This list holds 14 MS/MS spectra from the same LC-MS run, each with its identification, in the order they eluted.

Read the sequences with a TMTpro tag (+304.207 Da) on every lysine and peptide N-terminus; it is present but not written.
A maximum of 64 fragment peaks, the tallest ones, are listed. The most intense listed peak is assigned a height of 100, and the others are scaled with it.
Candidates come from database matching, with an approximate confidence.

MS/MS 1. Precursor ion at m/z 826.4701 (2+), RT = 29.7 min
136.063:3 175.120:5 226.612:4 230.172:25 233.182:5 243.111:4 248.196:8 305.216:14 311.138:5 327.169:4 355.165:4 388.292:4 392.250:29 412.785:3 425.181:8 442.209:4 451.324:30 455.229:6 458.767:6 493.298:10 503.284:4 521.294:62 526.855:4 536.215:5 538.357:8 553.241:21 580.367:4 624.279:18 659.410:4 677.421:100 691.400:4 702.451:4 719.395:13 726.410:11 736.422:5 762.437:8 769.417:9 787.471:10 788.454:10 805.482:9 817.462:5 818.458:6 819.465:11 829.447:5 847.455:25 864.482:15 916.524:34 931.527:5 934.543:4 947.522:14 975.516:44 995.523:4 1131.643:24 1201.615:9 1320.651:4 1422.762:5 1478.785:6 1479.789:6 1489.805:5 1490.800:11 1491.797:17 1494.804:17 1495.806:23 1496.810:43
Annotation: 451.324 = y1 +K; 580.367 = y2 +E; 677.421 = y3 +P; 805.482 = y4 +Q; 1131.643 = y7 +PTQ; 392.250 = b1 +S; 521.294 = b2 +E; 719.395 = b4 +PT; 847.455 = b5 +Q; 975.516 = b6 +Q; 1201.615 = b8 +PE; 659.410 = y3-H2O; 787.471 = y4-H2O; 788.454 = y4-NH3; 503.284 = b2-H2O; 829.447 = b5-H2O; 493.298 = a2; 691.400 = a4; 819.465 = a5; 947.522 = a6; 817.462 = parent-H2O++; 327.169 = internal PTQ; 355.165 = internal QPE; 455.229 = internal PTQQ; 305.216 = whole tag
Top candidate: SEPTQQPEK (very high, 99%)
Modifications: only the fixed ones; Molecular formula: C59[13C]14H120N14[15N]4O24; Taxon: Mus musculus; Neutral mass: 1650.926 Da

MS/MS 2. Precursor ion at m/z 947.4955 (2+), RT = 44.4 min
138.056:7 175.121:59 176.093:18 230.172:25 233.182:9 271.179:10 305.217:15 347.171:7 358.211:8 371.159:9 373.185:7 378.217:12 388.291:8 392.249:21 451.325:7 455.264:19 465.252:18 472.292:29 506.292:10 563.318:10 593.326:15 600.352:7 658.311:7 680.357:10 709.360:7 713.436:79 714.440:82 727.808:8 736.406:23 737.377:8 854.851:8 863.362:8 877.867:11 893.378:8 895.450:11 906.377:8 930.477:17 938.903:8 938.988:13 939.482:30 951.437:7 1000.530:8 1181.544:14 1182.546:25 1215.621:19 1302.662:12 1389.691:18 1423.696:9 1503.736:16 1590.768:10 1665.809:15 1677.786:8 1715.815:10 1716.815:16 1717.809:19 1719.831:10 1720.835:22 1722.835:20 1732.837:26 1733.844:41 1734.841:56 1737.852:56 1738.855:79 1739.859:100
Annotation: 175.121 = y1 +R; 472.292 = y4 +PSL; 600.352 = y5 +Q; 713.436 = y6 +L; 392.249 = b1 +S; 506.292 = b2 +N; 593.326 = b3 +S; 680.357 = b4 +S; 737.377 = b5 +G; 895.450 = b7 +GT; 1181.544 = b11; 271.179 = y2-NH3; 358.211 = y3-NH3; 455.264 = y4-NH3; 938.988 = parent-NH3++; 305.217 = whole tag
Top candidate: SNSSGGTGGGDLQPSLR (very high, 99%)
Modifications: only the fixed ones; Molecular formula: C70[13C]7H129N23[15N]2O30; Taxon: Mus musculus; Neutral mass: 1892.976 Da

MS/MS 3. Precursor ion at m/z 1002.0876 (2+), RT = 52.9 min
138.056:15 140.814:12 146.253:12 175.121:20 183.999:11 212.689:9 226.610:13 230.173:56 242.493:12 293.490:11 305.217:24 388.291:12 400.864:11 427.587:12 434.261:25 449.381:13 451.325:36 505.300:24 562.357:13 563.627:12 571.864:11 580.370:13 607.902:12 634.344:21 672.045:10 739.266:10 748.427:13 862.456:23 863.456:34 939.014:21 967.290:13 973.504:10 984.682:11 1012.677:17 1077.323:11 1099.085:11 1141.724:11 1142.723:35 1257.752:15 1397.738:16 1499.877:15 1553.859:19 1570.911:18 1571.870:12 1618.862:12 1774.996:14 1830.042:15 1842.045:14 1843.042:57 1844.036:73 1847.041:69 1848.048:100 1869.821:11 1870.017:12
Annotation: 451.325 = y1 +K; 580.370 = y2 +E; 1012.677 = y3 +K; 1141.724 = y4 +E; 434.261 = b1 +E; 505.300 = b2 +A; 634.344 = b3 +E; 862.456 = b5 +LD; 562.357 = y2-H2O; 305.217 = whole tag
Top candidate: EAELDEKEK (very high, 99%)
Modifications: only the fixed ones; Molecular formula: C69[13C]21H150N14[15N]6O29; Taxon: Mus musculus; Neutral mass: 2002.161 Da

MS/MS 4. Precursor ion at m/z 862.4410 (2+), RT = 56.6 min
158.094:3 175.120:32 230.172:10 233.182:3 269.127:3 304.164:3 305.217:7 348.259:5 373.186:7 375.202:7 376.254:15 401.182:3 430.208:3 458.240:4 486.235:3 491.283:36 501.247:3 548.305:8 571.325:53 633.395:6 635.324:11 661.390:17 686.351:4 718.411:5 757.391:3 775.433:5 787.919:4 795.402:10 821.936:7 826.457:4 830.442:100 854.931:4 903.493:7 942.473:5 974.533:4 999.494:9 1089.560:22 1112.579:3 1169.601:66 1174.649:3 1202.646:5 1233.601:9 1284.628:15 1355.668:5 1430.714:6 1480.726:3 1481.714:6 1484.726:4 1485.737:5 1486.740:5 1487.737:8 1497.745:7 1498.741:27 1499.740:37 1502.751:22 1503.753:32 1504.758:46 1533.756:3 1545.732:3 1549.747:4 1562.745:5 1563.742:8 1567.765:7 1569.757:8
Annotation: 175.120 = y1 +R; 304.164 = y2 +E; 375.202 = y3 +A; 635.324 = y5 +LM(ox); 1233.601 = y12; 376.254 = b1 +A; 491.283 = b2 +D; 548.305 = b3 +G; 661.390 = b4 +L; 718.411 = b5 +G; 775.433 = b6 +G; 903.493 = b7 +Q; 974.533 = b8 +A; 1089.560 = b9 +D; 1202.646 = b10 +L; 158.094 = y1-NH3; 458.240 = y4-CH4SO; 571.325 = y5-CH4SO; 686.351 = y6-CH4SO; 757.391 = y7-CH4SO; 942.473 = y9-CH4SO; 999.494 = y10-CH4SO; 1112.579 = y11-CH4SO; 1169.601 = y12-CH4SO; 1284.628 = y13-CH4SO; 348.259 = a1; 633.395 = a4; 1174.649 = a10; 830.442 = parent-CH4SO++; 305.217 = whole tag
Top candidate: ADGLGGQADLM(ox)AER (very high, 99%)
Modifications: oxidation on M11; Molecular formula: C64[13C]7H119N19[15N]2O26S; Taxon: Mus musculus; Neutral mass: 1722.867 Da

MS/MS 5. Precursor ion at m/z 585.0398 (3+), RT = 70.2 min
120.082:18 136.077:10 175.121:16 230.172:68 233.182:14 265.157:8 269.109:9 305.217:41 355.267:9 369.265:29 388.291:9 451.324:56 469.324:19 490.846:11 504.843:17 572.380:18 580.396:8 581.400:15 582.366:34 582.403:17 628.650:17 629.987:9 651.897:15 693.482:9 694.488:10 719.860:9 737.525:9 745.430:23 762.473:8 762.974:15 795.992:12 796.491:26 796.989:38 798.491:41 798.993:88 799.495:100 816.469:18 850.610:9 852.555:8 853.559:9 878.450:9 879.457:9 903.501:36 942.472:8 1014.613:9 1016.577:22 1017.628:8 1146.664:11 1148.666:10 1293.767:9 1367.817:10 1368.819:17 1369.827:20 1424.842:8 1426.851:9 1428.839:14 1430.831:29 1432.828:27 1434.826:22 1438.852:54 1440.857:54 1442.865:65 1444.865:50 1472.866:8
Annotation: 451.324 = y1 +K; 582.366 = y2 +M; 745.430 = y3 +Y; 816.469 = y4 +A; 903.501 = y5 +S; 1016.577 = y6 +I; 737.525 = b1 +K; 369.265 = b1++; 850.610 = b2 +I; 469.324 = b3++ +S; 504.843 = b4++ +A; 651.897 = b6++ +YM; 136.077 = immonium Y; 305.217 = whole tag
Top candidate: KISAYMK (very high, 99%)
Modifications: only the fixed ones; Molecular formula: C62[13C]21H140N12[15N]6O19S; Neutral mass: 1752.098 Da

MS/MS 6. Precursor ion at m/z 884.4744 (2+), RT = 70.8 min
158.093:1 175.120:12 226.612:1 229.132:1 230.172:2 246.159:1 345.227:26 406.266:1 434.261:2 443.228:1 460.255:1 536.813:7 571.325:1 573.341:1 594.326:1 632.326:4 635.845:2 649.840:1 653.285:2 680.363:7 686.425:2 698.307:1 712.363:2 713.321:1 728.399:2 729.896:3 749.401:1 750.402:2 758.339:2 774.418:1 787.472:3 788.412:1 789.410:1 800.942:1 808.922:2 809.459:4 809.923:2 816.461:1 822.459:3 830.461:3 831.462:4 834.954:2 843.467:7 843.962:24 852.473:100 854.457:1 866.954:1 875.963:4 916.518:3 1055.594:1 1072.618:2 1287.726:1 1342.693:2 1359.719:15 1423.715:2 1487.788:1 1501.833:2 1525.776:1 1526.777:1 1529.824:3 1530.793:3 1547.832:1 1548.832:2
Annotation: 175.120 = y1 +R; 246.159 = y2 +A; 345.227 = y3 +V; 460.255 = y4 +D; 573.341 = y5 +I; 686.425 = y6 +L; 787.472 = y7 +T; 916.518 = y8 +E; 1072.618 = y9 +R; 536.813 = y9++; 594.326 = y10++ +D; 434.261 = b1 +E; 1423.715 = b9; 712.363 = b9++; 158.093 = y1-NH3; 229.132 = y2-NH3; 443.228 = y4-NH3; 1055.594 = y9-NH3; 632.326 = b3-CH4SO; 1359.719 = b9-CH4SO; 1529.824 = b11-CH4SO; 788.412 = b11-H2O++; 406.266 = a1; 852.473 = parent-CH4SO++; 875.963 = parent-NH3++
Top candidate: EM(ox)DRETLIDVAR (very high, 99%)
Modifications: oxidation on M2; Molecular formula: C67[13C]7H127N19[15N]2O26S; Taxon: Mus musculus; Neutral mass: 1766.934 Da

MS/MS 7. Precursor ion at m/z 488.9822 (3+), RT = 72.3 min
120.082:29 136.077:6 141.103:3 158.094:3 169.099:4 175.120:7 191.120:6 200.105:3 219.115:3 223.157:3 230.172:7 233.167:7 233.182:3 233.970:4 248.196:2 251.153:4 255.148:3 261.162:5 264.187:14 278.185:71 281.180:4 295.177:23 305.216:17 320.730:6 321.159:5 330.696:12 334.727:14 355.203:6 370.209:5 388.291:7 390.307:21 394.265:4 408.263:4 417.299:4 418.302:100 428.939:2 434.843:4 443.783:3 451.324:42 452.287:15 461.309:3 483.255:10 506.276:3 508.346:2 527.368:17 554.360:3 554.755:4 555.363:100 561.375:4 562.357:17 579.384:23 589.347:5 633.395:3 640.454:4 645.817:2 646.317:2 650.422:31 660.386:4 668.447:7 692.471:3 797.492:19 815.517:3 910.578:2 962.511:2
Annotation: 451.324 = y1 +K; 579.384 = y2 +Q; 650.422 = y3 +A; 797.492 = y4 +F; 910.578 = y5 +I; 418.302 = b1 +I; 555.363 = b2 +H; 278.185 = b2++; 668.447 = b3 +I; 334.727 = b3++; 815.517 = b4 +F; 408.263 = b4++; 443.783 = b5++ +A; 561.375 = y2-H2O; 562.357 = y2-NH3; 633.395 = y3-NH3; 390.307 = a1; 527.368 = a2; 640.454 = a3; 191.120 = internal FA-CO; 200.105 = internal AQ; 219.115 = internal FA; 223.157 = internal HI-CO; 233.167 = internal IF-CO; 251.153 = internal HI; 261.162 = internal IF; 120.082 = immonium F; 305.216 = whole tag
Top candidate: IHIFAQK (very high, 99%)
Modifications: only the fixed ones; Molecular formula: C57[13C]14H115N13[15N]4O15; Taxon: Mus musculus; Neutral mass: 1463.925 Da

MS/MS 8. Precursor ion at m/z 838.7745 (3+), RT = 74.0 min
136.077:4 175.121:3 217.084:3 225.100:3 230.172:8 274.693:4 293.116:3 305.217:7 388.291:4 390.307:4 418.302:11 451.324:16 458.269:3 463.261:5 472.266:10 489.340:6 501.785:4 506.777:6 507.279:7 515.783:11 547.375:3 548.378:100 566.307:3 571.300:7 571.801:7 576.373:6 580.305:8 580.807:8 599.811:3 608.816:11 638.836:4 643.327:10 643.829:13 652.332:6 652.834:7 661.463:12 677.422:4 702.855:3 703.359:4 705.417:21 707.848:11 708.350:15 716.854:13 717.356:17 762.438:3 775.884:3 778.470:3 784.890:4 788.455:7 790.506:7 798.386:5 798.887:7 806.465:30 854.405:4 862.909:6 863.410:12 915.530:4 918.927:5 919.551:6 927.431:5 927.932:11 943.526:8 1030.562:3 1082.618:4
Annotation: 451.324 = y1 +K; 548.378 = y2 +P; 274.693 = y2++; 661.463 = y3 +L; 790.506 = y4 +E; 919.551 = y5 +E; 1082.618 = y6 +Y; 418.302 = b1 +I; 489.340 = b2 +A; 576.373 = b3 +S; 705.417 = b4 +E; 806.465 = b5 +T; 943.526 = b6 +H; 472.266 = b6++; 1030.562 = b7 +S; 515.783 = b7++; 580.305 = b8++ +E; 608.816 = b9++ +G; 652.332 = b10++ +S; 716.854 = b11++ +E; 798.386 = b12++ +Y; 862.909 = b13++ +E; 927.431 = b14++ +E; 788.455 = b5-H2O; 463.261 = b6-H2O++; 506.777 = b7-H2O++; 571.300 = b8-H2O++; 599.811 = b9-H2O++; 643.327 = b10-H2O++; 707.848 = b11-H2O++; 390.307 = a1; 677.422 = a4; 778.470 = a5; 915.530 = a6; 217.084 = internal SE; 225.100 = internal HS; 293.116 = internal EY; 136.077 = immonium Y; 305.217 = whole tag; 507.279 = b7-H2O++ isotope; 571.801 = b8-H2O++ isotope; 580.807 = b8++ isotope; 643.829 = b10-H2O++ isotope; 652.834 = b10++ isotope; 708.350 = b11-H2O++ isotope; 717.356 = b11++ isotope; 798.887 = b12++ isotope
Top candidate: IASETHSEGSEYEELPK (very high, 99%)
Modifications: only the fixed ones; Molecular formula: C97[13C]14H174N22[15N]4O39; Taxon: Mus musculus; Neutral mass: 2513.302 Da

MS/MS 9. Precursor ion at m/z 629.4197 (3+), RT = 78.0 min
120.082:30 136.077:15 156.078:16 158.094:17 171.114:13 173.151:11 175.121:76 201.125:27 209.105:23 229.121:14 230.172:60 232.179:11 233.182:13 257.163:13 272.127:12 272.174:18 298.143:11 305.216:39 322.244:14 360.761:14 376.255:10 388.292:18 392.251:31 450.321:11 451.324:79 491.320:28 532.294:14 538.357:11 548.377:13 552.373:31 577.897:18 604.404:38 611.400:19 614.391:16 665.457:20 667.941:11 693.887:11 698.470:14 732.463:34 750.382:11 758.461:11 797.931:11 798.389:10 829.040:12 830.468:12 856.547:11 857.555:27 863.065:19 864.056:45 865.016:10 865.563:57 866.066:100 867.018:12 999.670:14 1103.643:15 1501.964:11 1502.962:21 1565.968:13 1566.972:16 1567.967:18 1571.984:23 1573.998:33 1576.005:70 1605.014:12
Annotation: 451.324 = y1 +K; 552.373 = y2 +T; 665.457 = y3 +L; 577.897 = y5++ +GK; 698.470 = y7++ +LQ; 392.251 = b1 +S; 491.320 = b2 +V; 604.404 = b3 +L; 732.463 = b4 +Q; 611.400 = b6++ +GK; 667.941 = b7++ +L; 305.216 = whole tag
Top candidate: SVLQGKLTK (very high, 99%)
Modifications: only the fixed ones; Molecular formula: C67[13C]21H155N15[15N]6O22; Neutral mass: 1885.237 Da

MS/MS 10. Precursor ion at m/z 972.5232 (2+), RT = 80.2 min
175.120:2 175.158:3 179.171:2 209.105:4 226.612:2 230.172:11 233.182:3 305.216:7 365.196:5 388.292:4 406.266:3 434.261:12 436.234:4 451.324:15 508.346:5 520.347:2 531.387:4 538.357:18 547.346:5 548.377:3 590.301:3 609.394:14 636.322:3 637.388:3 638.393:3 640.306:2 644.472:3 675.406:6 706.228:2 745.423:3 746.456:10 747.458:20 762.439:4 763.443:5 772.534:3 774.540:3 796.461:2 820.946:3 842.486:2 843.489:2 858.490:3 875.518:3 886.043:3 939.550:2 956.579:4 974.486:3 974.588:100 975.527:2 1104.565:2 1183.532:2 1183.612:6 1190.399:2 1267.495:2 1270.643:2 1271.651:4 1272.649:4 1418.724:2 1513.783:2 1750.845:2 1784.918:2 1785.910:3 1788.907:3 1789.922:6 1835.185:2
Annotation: 451.324 = y1 +K; 508.346 = y2 +G; 637.388 = y3 +E; 434.261 = b1 +E; 547.346 = b2 +L; 675.406 = b3 +Q; 762.439 = b4 +S; 406.266 = a1; 305.216 = whole tag
Top candidate: ELQSPDEGFEGK (high, 90%)
Modifications: only the fixed ones; Molecular formula: C73[13C]14H136N16[15N]4O29; Taxon: Mus musculus; Neutral mass: 1943.032 Da

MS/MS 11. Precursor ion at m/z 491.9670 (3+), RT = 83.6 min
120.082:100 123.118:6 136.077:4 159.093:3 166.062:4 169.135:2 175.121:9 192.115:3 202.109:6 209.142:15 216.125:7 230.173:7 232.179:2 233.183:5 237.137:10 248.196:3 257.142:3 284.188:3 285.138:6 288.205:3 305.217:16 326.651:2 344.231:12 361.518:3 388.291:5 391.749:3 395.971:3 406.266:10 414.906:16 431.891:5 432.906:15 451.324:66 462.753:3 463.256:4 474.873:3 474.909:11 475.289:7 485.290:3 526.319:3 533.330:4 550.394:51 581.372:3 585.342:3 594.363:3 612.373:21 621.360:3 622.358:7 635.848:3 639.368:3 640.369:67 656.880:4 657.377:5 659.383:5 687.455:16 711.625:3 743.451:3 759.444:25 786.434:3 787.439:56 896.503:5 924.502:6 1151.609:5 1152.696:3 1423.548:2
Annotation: 451.324 = y1 +K; 550.394 = y2 +V; 687.455 = y3 +H; 344.231 = y3++; 406.266 = b1 +T; 640.369 = b3 +SF; 787.439 = b4 +F; 924.502 = b5 +H; 462.753 = b5++; 475.289 = b2-H2O; 622.358 = b3-H2O; 612.373 = a3; 759.444 = a4; 896.503 = a5; 209.142 = internal HV-CO; 237.137 = internal HV; 257.142 = internal FH-CO; 285.138 = internal FH; 120.082 = immonium F; 305.217 = whole tag; 463.256 = b5++ isotope
Top candidate: TSFFHVK (very high, 99%)
Modifications: only the fixed ones; Molecular formula: C58[13C]14H110N12[15N]4O16; Taxon: Mus musculus; Neutral mass: 1472.879 Da

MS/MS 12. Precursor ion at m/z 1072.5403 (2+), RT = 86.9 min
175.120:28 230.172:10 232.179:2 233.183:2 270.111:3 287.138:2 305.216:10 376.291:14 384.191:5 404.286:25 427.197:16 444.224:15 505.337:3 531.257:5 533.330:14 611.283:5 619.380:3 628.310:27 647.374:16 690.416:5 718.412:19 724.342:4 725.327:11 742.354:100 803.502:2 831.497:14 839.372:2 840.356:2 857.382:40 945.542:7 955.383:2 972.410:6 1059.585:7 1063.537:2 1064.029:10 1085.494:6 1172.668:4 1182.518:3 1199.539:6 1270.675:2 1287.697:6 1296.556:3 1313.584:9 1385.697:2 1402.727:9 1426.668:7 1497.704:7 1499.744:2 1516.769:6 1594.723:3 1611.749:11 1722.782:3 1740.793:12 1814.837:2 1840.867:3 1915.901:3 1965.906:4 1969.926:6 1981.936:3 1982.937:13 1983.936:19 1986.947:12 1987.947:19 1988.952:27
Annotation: 175.120 = y1 +R; 444.224 = y4 +PGD; 531.257 = y5 +S; 628.310 = y6 +P; 742.354 = y7 +N; 857.382 = y8 +D; 972.410 = y9 +D; 1085.494 = y10 +L; 1199.539 = y11 +N; 1313.584 = y12 +N; 1426.668 = y13 +L; 1497.704 = y14 +A; 1611.749 = y15 +N; 1740.793 = y16 +E; 404.286 = b1 +V; 533.330 = b2 +E; 647.374 = b3 +N; 718.412 = b4 +A; 831.497 = b5 +L; 945.542 = b6 +N; 1059.585 = b7 +N; 1172.668 = b8 +L; 1287.697 = b9 +D; 1402.727 = b10 +D; 1516.769 = b11 +N; 427.197 = y4-NH3; 611.283 = y6-NH3; 724.342 = y7-H2O; 725.327 = y7-NH3; 839.372 = y8-H2O; 840.356 = y8-NH3; 955.383 = y9-NH3; 1182.518 = y11-NH3; 1296.556 = y12-NH3; 1594.723 = y15-NH3; 1722.782 = y16-H2O; 1270.675 = b9-NH3; 1385.697 = b10-NH3; 1499.744 = b11-NH3; 376.291 = a1; 505.337 = a2; 619.380 = a3; 690.416 = a4; 803.502 = a5; 1063.537 = parent-H2O++; 1064.029 = parent-NH3++; 270.111 = internal PGD; 305.216 = whole tag
Top candidate: VENALNNLDDNPSPGDR (very high, 99%)
Modifications: only the fixed ones; Molecular formula: C82[13C]7H143N25[15N]2O34; Taxon: Mus musculus; Neutral mass: 2143.066 Da

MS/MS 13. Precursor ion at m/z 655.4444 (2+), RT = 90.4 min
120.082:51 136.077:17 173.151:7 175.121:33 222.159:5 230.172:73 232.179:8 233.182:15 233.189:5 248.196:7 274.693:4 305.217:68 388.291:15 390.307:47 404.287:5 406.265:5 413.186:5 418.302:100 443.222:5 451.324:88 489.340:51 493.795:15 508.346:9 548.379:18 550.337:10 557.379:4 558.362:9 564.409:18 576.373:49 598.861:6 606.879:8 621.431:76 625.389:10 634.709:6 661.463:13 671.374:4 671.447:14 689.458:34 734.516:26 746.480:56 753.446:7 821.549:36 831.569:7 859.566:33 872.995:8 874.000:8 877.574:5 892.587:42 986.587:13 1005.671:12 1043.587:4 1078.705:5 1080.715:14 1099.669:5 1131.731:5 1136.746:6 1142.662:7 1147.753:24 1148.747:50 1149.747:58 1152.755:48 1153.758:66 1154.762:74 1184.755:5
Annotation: 451.324 = y1 +K; 564.409 = y2 +L; 621.431 = y3 +G; 734.516 = y4 +L; 821.549 = y5 +S; 892.587 = y6 +A; 418.302 = b1 +L; 489.340 = b2 +A; 576.373 = b3 +S; 689.458 = b4 +L; 746.480 = b5 +G; 859.566 = b6 +L; 558.362 = b3-H2O; 671.447 = b4-H2O; 390.307 = a1; 548.379 = a3; 661.463 = a4; 831.569 = a6; 305.217 = whole tag
Top candidate: LASLGLK (high, 85%); LASLGIK (very low, 15%)
Modifications: only the fixed ones; Molecular formula: C48[13C]14H110N10[15N]4O15; Neutral mass: 1308.874 Da

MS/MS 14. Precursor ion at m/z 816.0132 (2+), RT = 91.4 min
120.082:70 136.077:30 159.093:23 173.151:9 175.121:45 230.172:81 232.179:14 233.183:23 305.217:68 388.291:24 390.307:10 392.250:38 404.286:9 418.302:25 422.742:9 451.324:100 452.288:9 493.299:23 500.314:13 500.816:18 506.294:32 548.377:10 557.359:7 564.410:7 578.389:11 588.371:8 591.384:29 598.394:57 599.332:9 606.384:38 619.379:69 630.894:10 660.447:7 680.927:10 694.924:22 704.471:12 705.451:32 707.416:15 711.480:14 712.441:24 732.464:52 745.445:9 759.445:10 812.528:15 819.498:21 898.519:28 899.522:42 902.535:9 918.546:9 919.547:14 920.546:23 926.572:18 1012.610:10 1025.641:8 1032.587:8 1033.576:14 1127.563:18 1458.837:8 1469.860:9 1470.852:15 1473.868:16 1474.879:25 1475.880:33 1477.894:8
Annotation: 451.324 = y1 +K; 598.394 = y2 +F; 711.480 = y3 +L; 812.528 = y4 +T; 926.572 = y5 +N; 1025.641 = y6 +V; 392.250 = b1 +S; 493.299 = b2 +T; 606.384 = b3 +L; 705.451 = b4 +V; 819.498 = b5 +N; 920.546 = b6 +T; 588.371 = b3-H2O; 902.535 = b6-H2O; 578.389 = a3; 120.082 = immonium F; 305.217 = whole tag
Top candidate: STLVNTLFK (very high, 99%)
Modifications: only the fixed ones; Molecular formula: C63[13C]14H129N13[15N]4O20; Taxon: Mus musculus; Neutral mass: 1630.012 Da

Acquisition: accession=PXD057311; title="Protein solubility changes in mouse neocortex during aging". Sampled organism(s): Mus musculus. Recorded for this sample: run type: fraction series; material: neocortex; fraction: basic pH fraction 42. The digestion used trypsin. The peptide ions were fragmented by HCD; the mass spectrometer was Orbitrap Exploris 480.